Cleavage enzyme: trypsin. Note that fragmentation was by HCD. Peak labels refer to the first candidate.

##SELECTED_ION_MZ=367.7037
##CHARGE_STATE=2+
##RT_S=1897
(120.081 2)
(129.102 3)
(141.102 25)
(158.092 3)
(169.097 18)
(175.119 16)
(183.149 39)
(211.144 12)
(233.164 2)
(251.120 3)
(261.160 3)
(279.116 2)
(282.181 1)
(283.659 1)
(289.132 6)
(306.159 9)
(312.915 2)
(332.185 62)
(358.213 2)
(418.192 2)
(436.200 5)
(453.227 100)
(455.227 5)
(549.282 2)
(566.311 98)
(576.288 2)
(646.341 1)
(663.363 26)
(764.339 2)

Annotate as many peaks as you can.
120.081 [imm(F)], 141.102 [a2+], 158.092 [y1-NH3+], 169.097 [b2+], 175.119 [y1+], 183.149 [PI-CO internal], 211.144 [PI internal], 233.164 [IF-CO internal], 251.120 [FM-CO internal], 261.160 [IF internal], 279.116 [FM internal], 282.181 [b3+], 283.659 [y4++], 289.132 [y2-NH3+], 306.159 [y2+], 332.185 [y5++], 358.213 [PIF internal], 436.200 [y3-NH3+], 453.227 [y3+], 549.282 [y4-NH3+], 566.311 [y4+], 646.341 [y5-NH3+], 663.363 [y5+]

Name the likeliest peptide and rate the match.
APIFMR
Probability correct: 99%

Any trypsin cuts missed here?
None.